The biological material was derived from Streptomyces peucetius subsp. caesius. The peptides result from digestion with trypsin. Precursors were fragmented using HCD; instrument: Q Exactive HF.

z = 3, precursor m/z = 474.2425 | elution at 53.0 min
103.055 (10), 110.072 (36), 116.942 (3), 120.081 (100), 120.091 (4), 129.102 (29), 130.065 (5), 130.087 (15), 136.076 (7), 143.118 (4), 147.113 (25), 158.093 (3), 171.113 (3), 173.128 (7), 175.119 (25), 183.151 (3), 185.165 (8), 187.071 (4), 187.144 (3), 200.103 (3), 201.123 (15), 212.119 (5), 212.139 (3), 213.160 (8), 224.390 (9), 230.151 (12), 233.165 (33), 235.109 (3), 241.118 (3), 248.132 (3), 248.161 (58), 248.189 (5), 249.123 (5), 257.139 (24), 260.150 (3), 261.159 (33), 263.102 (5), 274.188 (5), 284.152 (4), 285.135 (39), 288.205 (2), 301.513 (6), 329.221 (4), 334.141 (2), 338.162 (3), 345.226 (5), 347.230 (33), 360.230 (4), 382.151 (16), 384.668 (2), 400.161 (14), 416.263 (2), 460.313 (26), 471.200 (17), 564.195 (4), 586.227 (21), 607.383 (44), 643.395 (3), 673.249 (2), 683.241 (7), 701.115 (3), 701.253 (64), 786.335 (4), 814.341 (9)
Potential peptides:
1. HFDADDIFLVTK [0.99]
PTMs: none
Share of listed intensity explained: 82%
Bond coverage: 10 of 11
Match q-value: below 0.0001
Species: Streptomyces peucetius
Precursor neutral mass: 1419.706 Da
Stretches of unproven order: H1-F2
Interpreted peaks:
| m/z | ion |
|---|---|
| 110.072 | imm(H) |
| 120.081 | imm(F) |
| 129.102 | y1-H2O |
| 130.087 | y1-NH3 |
| 147.113 | y1 |
| 173.128 | internal-VT-CO |
| 185.165 | internal-LV-CO |
| 187.071 | internal-DA |
| 201.123 | internal-VT |
| 213.160 | internal-LV |
| 230.151 | y2-H2O |
| 233.165 | internal-IF-CO |
| 235.109 | internal-FD-CO |
| 248.161 | y2 |
| 257.139 | a2 |
| 261.159 | internal-IF |
| 263.102 | internal-FD |
| 285.135 | b2 |
| 329.221 | y3-H2O |
| 334.141 | internal-FDA |
| 347.230 | y3 |
| 360.230 | internal-FLV |
| 382.151 | b3-H2O |
| 400.161 | b3 |
| 460.313 | y4 |
| 471.200 | b4 |
| 586.227 | b5 |
| 607.383 | y5 |
| 683.241 | b6-H2O |
| 701.253 | b6 |
| 814.341 | b7 |